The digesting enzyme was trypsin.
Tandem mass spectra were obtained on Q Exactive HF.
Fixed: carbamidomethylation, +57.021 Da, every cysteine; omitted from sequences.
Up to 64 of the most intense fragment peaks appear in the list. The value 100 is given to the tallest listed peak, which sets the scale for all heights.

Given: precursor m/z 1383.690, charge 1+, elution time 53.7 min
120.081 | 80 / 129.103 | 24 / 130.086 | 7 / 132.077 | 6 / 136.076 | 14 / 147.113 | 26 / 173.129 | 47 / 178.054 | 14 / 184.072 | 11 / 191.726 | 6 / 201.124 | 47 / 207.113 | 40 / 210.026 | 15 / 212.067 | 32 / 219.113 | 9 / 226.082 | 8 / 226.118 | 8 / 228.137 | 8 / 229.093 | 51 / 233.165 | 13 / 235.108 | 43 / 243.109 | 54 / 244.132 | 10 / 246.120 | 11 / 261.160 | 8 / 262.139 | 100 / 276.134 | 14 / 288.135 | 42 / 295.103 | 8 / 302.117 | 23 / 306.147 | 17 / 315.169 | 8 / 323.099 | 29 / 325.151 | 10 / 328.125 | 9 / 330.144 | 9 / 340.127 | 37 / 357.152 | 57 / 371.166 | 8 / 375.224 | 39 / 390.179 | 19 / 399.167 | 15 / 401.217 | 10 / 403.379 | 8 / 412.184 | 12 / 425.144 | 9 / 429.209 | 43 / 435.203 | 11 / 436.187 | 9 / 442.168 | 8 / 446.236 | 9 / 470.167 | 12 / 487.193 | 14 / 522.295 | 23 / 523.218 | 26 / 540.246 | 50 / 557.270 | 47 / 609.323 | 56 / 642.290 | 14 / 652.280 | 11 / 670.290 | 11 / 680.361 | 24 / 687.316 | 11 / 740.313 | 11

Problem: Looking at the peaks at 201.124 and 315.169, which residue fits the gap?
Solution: A difference of 114.045 is observed; it matches asparagine (N), residue mass 114.043.

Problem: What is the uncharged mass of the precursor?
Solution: Result 1382.683 Da; calc: (m/z − 1.00728) × 1.

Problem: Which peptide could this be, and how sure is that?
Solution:
1) SLNNQFASFIDK, probability 99%

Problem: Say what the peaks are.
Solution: 147.113 y1; 262.139 y2; 375.224 y3; 522.295 y4; 609.323 y5; 680.361 y6; 201.124 b2; 315.169 b3; 429.209 b4; 557.270 b5; 129.103 y1-18; 687.316 b6-17; 173.129 a2; 401.217 a4; 288.135 internal FAS-18; 306.147 internal FAS; 357.152 internal NNQ; 390.179 internal NQF; 120.081 immonium F

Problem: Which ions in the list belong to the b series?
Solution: b2, b3, b4 and b5.

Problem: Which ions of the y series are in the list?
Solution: y1, y2, y3, y4, y5 and y6.

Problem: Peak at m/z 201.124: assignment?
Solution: The peak at m/z 201.124 is assigned to b2, which represents the first 2 residues (SL), charge 1+.

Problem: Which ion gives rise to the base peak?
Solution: Peak at m/z 262.139, assigned y2: the last 2 residues (DK), charge 1+.